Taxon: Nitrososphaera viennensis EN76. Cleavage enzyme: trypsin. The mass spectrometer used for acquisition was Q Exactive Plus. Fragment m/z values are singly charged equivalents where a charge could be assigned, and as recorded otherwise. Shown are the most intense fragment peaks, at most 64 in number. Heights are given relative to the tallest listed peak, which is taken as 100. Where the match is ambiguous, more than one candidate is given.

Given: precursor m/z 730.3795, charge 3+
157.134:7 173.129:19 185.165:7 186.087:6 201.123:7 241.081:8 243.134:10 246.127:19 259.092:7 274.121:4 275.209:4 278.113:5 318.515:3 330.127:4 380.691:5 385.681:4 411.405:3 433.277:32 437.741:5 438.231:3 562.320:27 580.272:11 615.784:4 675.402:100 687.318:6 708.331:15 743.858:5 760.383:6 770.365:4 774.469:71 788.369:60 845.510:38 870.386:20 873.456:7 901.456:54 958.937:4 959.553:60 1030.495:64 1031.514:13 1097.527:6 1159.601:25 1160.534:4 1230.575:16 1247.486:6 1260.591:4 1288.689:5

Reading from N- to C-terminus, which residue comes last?
It is lysine (K).

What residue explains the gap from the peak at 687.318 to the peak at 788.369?
That is a gap of 101.051, so it matches threonine (T) (residue mass 101.048).

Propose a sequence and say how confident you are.
LAERGC[+57.0215]TLEEANAVLEGTKK, probability 0.99

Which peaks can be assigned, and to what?
675.402 y6+, 774.469 y7+, 1030.495 b9+, 959.553 y9+, 788.369 b7+, 901.456 b8+, 845.510 y8+, 433.277 y4+, 562.320 y5+, 1230.575 b11+, 708.331 b13++, 580.272 b10++, 243.134 int(LE), 241.081 int(EE-H2O), 259.092 int(EE), 873.456 a8+, 157.134 a2+, 186.087 int(AN), 687.318 b6+, 1288.689 y12+, 770.365 b7-H2O+, 330.127 int(EEA), 275.209 y2+, 615.784 b11++, 385.681 b7-H2O++

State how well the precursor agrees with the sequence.
Calculated m/z: 730.3792; error: +0.4 ppm.

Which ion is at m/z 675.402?
That's y6+ at m/z 675.402, in other words the last 6 residues (LEGTKK), charge 1+.